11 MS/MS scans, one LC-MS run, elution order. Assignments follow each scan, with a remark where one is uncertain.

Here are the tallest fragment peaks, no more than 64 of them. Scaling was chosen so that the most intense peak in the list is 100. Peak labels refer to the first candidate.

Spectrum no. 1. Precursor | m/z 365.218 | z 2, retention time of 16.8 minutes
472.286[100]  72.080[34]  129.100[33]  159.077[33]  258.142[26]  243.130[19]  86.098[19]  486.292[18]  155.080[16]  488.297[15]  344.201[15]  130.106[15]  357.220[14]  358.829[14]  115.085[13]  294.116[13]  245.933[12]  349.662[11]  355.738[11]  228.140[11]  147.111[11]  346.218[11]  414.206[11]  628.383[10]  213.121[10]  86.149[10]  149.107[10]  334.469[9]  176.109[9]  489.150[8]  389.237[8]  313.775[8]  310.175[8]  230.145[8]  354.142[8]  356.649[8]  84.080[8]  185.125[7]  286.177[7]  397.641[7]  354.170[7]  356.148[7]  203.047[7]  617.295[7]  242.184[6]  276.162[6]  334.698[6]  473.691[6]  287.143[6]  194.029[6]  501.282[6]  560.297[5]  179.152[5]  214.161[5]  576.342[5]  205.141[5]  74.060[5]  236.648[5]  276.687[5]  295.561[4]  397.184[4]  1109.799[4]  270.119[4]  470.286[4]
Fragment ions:
276.162 → y2 +TR
472.286 → y4 +PV
236.648 → y4++
286.177 → y5++ +V
628.383 → y6 +G
159.077 → b2 +TG
258.142 → b3 +V
357.220 → y3-H2O
74.060 → a1
72.080 → imm. V
Putative IDs: {"TGVPVTR": "highly likely, 85%"}
Calculated monoisotopic mass: 728.4181 Da

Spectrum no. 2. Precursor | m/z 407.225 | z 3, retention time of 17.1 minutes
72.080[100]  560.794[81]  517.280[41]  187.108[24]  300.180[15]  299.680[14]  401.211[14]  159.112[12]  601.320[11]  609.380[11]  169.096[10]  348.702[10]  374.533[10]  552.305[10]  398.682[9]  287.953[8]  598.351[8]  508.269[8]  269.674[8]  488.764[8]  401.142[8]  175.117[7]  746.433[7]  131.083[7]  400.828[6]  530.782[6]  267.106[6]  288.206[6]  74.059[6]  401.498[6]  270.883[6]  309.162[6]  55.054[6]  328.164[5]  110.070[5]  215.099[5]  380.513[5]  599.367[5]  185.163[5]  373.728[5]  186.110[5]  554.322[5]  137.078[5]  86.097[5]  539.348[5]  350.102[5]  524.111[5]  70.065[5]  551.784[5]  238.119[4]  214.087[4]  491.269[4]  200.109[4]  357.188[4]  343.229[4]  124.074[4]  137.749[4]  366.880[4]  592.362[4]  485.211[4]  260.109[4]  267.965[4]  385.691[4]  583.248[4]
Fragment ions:
175.117 → y1 +R
288.206 → y2 +L
269.674 → y4++ +HI
609.380 → y5 +A
746.433 → y6 +H
373.728 → y6++
488.764 → y8++ +TE
517.280 → y9++ +G
560.794 → y10++ +S
187.108 → b2 +VS
592.362 → y5-NH3
508.269 → y9-H2O++
551.784 → y10-H2O++
169.096 → b2-H2O
159.112 → a2
267.106 → internal EH
72.080 → imm. V
74.059 → imm. T
86.097 → imm. L/I
110.070 → imm. H
Putative IDs: {"VSGTEHAHILR": "almost certain, 99%"}
Calculated monoisotopic mass: 1218.6469 Da

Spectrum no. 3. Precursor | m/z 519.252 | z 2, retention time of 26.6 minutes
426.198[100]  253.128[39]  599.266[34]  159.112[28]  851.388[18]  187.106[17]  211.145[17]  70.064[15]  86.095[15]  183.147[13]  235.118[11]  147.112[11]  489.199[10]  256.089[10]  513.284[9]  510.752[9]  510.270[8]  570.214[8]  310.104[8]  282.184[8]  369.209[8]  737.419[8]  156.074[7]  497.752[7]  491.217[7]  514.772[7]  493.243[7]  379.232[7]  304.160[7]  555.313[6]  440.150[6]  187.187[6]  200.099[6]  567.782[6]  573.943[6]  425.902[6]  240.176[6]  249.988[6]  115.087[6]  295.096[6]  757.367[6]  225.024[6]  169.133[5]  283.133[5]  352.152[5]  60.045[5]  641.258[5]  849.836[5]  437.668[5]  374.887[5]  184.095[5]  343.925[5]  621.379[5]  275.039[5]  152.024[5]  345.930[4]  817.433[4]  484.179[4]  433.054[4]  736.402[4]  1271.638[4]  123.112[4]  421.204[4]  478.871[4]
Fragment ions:
156.074 → y1 +H
253.128 → y2 +P
570.214 → y5 +SDD
641.258 → y6 +A
851.388 → y8 +PL
426.198 → y8++
187.106 → b2 +SV
555.313 → b6
235.118 → y2-H2O
379.232 → b4-H2O
60.045 → a1
159.112 → a2
183.147 → internal PL-CO
211.145 → internal PL
369.209 → internal PLAS
599.266 → internal PLASDD
70.064 → imm. P
86.095 → imm. L/I
Putative IDs: {"SVPLASDDPH": "almost certain, 99%"}
Calculated monoisotopic mass: 1036.4825 Da

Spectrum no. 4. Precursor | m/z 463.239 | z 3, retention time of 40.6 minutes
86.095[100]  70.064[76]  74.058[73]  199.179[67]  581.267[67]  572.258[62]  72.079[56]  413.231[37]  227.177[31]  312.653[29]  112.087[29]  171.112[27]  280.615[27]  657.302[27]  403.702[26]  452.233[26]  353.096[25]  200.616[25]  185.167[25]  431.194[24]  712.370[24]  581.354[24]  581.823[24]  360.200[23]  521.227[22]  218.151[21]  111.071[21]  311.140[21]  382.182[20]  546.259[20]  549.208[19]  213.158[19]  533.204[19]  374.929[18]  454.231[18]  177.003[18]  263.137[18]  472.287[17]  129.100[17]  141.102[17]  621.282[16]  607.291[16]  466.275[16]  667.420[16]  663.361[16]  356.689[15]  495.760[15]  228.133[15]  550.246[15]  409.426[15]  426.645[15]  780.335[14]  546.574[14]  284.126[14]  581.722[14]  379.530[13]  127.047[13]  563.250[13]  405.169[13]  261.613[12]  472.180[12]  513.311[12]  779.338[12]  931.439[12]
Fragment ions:
360.200 → y3 +GQR
621.282 → y5 +TC[Carbamidomethyl]
311.140 → y5++
779.338 → y7 +GT
581.267 → y11++
227.177 → b2 +LL
431.194 → y8-NH3++
931.439 → y9-H2O
572.258 → y11-H2O++
199.179 → a2
228.133 → internal AVG
284.126 → internal PDA
70.064 → imm. P
72.079 → imm. V
86.095 → imm. L/I
112.087 → imm. R-NH3
Putative IDs: {"LLPDAVGTTC[Carbamidomethyl]GQR": "highly likely, 85%"}
Calculated monoisotopic mass: 1386.6925 Da

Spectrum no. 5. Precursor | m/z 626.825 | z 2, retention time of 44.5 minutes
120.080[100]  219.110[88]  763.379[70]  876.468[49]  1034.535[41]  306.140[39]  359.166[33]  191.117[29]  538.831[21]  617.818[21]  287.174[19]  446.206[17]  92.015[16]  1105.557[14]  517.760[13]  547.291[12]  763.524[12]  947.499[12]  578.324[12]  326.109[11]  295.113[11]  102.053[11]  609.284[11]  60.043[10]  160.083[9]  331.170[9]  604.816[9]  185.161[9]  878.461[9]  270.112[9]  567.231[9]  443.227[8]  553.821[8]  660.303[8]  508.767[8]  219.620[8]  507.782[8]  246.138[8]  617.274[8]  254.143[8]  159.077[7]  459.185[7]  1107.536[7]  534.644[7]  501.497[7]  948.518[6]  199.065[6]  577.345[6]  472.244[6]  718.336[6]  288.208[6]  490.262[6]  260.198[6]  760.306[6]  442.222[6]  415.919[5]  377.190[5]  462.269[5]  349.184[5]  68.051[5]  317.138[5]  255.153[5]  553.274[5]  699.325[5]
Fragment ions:
260.198 → y2 +IK
763.379 → y7
876.468 → y8 +I
947.499 → y9 +A
1034.535 → y10 +S
517.760 → y10++
1105.557 → y11 +A
219.110 → b2 +FA
306.140 → b3 +S
490.262 → b5 +AI
508.767 → y10-H2O++
359.166 → b4-H2O
472.244 → b5-H2O
191.117 → a2
462.269 → a5
617.818 → precursor-H2O++
159.077 → internal AS
60.043 → imm. S
120.080 → imm. F
Putative IDs: {"FASAISETGEIK": "almost certain, 99%"}
Calculated monoisotopic mass: 1251.6347 Da

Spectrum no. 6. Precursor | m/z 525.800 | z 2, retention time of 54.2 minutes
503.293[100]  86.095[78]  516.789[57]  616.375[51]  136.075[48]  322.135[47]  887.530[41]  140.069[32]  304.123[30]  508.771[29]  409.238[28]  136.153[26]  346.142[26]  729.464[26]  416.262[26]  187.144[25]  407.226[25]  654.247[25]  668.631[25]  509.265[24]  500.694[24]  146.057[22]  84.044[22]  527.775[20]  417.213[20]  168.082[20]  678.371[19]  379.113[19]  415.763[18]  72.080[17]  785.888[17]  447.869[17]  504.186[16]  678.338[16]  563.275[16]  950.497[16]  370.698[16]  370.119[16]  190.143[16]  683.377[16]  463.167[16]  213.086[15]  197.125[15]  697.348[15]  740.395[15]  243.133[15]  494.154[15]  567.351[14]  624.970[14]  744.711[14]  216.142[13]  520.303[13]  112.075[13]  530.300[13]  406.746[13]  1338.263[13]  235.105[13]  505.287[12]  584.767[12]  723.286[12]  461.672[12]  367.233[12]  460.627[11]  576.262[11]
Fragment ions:
416.262 → y3 +LQR
503.293 → y4 +S
616.375 → y5 +I
729.464 → y6 +L
415.763 → y7++ +T
887.530 → y8 +G
322.135 → b3 +YGT
406.746 → y7-H2O++
304.123 → b3-H2O
417.213 → b4-H2O
530.300 → b5-H2O
516.789 → precursor-H2O++
84.044 → imm. Q-NH3
86.095 → imm. L/I
136.075 → imm. Y
Putative IDs: {"YGTLISLQR": "almost certain, 99%"}
Calculated monoisotopic mass: 1049.5869 Da

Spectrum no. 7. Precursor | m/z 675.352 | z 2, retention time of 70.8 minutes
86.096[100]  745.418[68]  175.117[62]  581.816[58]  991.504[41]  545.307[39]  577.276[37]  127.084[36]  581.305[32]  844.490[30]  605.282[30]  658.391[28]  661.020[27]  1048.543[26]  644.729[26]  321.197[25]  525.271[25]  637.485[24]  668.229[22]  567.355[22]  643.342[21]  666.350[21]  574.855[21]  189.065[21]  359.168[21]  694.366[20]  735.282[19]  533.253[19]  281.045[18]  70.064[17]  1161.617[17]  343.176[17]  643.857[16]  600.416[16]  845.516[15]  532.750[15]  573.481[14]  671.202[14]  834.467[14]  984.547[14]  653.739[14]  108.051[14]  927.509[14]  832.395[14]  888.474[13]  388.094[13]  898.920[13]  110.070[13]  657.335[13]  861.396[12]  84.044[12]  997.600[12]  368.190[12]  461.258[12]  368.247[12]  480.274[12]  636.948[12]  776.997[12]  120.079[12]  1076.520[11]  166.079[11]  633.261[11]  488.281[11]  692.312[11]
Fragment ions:
175.117 → y1 +R
488.281 → y4 +DVV
545.307 → y5 +G
658.391 → y6 +I
745.418 → y7 +S
844.490 → y8 +V
991.504 → y9 +M[Oxidation]
1048.543 → y10 +G
1161.617 → y11 +I
359.168 → b4
605.282 → b6 +M[Oxidation]V
692.312 → b7 +S
1076.520 → b11
984.547 → y10-CH4SO
666.350 → precursor-H2O++
86.096 → imm. L/I
Putative IDs: {"GMIGM[Oxidation]VSIGDVVR": "almost certain, 99%"}
Calculated monoisotopic mass: 1348.6843 Da

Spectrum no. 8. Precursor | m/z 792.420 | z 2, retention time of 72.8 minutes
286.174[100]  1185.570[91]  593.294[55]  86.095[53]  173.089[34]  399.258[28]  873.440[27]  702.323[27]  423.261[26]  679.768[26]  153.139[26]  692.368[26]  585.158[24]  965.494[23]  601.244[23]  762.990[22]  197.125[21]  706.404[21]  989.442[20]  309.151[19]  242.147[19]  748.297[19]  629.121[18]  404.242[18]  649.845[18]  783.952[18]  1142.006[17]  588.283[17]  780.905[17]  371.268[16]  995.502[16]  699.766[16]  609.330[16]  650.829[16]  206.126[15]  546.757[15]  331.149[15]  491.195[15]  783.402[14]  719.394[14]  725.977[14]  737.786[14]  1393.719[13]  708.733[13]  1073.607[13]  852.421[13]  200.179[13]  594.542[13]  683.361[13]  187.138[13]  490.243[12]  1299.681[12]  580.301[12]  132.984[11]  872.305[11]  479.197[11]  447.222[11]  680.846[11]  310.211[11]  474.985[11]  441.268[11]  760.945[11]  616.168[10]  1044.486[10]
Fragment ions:
748.297 → y6
989.442 → y8 +LQ
1185.570 → y10 +PV
593.294 → y10++
649.845 → y11++ +L
173.089 → b2 +TA
286.174 → b3 +I
399.258 → b4 +L
1393.719 → y12-H2O
783.402 → precursor-H2O++
310.211 → internal LPV
86.095 → imm. L/I
Putative IDs: {"TAILPVLQAEEDER": "highly likely, 90%"}
Calculated monoisotopic mass: 1582.8203 Da

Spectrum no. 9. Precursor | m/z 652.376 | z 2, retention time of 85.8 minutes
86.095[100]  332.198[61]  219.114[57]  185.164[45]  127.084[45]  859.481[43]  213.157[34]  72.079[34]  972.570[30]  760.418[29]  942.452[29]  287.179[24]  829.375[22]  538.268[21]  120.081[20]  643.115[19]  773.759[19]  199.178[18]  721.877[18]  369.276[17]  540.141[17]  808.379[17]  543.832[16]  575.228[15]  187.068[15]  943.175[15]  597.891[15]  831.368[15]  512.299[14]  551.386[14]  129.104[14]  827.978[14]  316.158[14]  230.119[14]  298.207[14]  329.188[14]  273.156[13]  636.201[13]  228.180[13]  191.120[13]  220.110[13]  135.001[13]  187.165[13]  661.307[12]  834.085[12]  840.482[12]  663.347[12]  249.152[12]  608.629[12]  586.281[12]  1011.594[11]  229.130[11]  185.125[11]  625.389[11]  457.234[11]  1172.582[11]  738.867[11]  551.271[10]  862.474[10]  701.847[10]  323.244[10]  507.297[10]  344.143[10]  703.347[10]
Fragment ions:
332.198 → y3 +ANK
760.418 → y7
859.481 → b8
972.570 → b9 +L
129.104 → y1-H2O
86.095 → imm. L/I
Putative IDs: {"KISSKDSLLANK": "about even, 55%"}

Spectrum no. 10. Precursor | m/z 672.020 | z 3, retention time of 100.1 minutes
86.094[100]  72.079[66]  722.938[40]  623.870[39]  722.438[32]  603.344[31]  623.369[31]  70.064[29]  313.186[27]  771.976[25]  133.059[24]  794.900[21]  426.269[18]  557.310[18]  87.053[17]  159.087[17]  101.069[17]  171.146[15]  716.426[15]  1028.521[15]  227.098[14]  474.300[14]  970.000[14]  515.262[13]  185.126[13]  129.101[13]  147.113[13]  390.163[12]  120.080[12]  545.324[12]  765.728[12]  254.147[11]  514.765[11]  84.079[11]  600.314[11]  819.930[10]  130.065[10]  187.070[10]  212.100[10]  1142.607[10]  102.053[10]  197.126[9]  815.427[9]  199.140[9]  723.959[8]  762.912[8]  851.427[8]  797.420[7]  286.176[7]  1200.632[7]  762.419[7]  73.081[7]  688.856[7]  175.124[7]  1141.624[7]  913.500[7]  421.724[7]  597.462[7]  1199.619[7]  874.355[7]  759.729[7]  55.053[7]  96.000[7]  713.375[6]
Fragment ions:
474.300 → y4
603.344 → y5 +E
716.426 → y6 +L
1199.619 → y11
600.314 → y11++
794.900 → y14++ +PEY
851.427 → y15++ +L
185.126 → b2 +AL
313.186 → b3 +Q
426.269 → b4 +L
815.427 → b7 +PEY
797.420 → b7-H2O
390.163 → internal PEY
70.064 → imm. P
72.079 → imm. V
86.094 → imm. L/I
101.069 → imm. Q
73.081 → imm. V 13C
1200.632 → y11 13C
Putative IDs: {"ALQLPEYPDAAELESVLR": "highly likely, 90%"}
Calculated monoisotopic mass: 2013.0419 Da

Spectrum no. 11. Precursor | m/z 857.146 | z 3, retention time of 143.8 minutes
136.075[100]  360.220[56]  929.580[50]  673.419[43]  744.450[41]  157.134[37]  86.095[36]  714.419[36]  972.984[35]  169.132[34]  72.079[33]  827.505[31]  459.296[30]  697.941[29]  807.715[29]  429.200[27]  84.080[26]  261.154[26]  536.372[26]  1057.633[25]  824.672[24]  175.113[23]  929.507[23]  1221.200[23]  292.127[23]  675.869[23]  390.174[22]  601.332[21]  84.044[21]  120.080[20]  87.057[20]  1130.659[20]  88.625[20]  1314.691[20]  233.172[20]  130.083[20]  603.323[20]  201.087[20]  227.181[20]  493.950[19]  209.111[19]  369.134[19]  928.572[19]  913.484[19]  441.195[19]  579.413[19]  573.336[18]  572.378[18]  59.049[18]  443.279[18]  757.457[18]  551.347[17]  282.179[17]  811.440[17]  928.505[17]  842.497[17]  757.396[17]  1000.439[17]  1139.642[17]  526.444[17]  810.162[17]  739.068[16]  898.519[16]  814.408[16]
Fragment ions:
261.154 → y2 +NK
360.220 → y3 +V
459.296 → y4 +V
572.378 → y5 +L
673.419 → y6 +T
744.450 → y7 +A
928.572 → y9 +AL
1057.633 → y10 +E
928.505 → y17++
1139.642 → y21++
1221.200 → y22++ +Y
292.127 → b3 +GAY
601.332 → b6 +PVL
714.419 → b7 +I
827.505 → b8 +I
1130.659 → y21-H2O++
573.336 → a6
72.079 → imm. V
84.044 → imm. E-H2O
84.080 → imm. K-NH3
86.095 → imm. L/I
136.075 → imm. Y
Putative IDs: {"GAYPVLIIAEDIEQEALATLVVNK": "almost certain, 99%"}
Calculated monoisotopic mass: 2568.4051 Da

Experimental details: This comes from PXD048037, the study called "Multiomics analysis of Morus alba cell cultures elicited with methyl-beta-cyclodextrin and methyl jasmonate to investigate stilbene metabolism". Sample source (organism): Morus alba. Morus alba cell suspension cultures were elicited with methyl-beta-cyclodextrin plus methyl jasmonate to study stilbene biosynthesis. Elicited and control cultures were sampled over a time course, and label-free proteomics was run at 24, 48 and 72 hours alongside RNA-seq used to reannotate the genome. Experimental condition: material: suspension culture cells; extract: total protein, phenol extraction, tryptic digest. Digestion was done with trypsin. Mass spectrometer 6550 iFunnel Q-TOF LC/MS, fragmentation CID.